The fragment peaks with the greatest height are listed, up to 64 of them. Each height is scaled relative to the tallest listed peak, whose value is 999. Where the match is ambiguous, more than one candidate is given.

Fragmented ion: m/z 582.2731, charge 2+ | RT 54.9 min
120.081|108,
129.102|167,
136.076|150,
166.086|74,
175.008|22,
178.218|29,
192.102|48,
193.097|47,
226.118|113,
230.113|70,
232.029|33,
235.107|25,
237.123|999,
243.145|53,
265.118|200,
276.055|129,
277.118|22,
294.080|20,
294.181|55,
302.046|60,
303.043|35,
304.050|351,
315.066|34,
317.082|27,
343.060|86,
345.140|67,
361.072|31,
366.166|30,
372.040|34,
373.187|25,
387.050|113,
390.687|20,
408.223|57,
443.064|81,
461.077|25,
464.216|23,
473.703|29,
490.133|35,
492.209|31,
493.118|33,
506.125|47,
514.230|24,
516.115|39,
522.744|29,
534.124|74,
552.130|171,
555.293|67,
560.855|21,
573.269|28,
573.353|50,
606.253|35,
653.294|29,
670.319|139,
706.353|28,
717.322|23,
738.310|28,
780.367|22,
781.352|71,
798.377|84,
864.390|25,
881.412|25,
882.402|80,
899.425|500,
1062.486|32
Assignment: TYTQDFNKF
Probability: 99%
Mass error: +1.9 ppm
Backbone bonds with an ion: 8 of 8
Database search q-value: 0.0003
Source protein: Calcitonin (CALCA, P01258)
Organism: Homo sapiens
Stretches of unproven order: none
Peaks accounted for: a2 at 237.12 | y7 at 899.43 | b2 at 265.12 | Imm-Y at 136.08 | y5 at 670.32 | Imm-F at 120.08 | y6 at 798.38 | y7-NH3 at 882.40 | y1 at 166.09 | y6-NH3 at 781.35 | TQ internal at 230.11 | y4 at 555.29 | TQD internal at 345.14 | y3 at 408.22 | y2 at 294.18 | NK internal at 243.15 | y8 at 1062.49 | TQDF internal at 492.21 | b3 at 366.17 | y5-NH3 at 653.29 | y8-H2O(2+) at 522.74 | b6-H2O at 738.31 | parent-H2O(2+) at 573.27 | y7-H2O at 881.41 | y6-H2O at 780.37 | y6-H2O(2+) at 390.69

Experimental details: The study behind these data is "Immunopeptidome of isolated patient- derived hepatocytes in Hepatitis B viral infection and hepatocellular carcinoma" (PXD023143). The sample was sourced from Homo sapiens. Conditions of this sample: extract: HLA-I bound peptides (immunoprecipitation). Sample preparation did not include digestion with a protease. MS2 spectra: HCD, acquired on Orbitrap Fusion Lumos.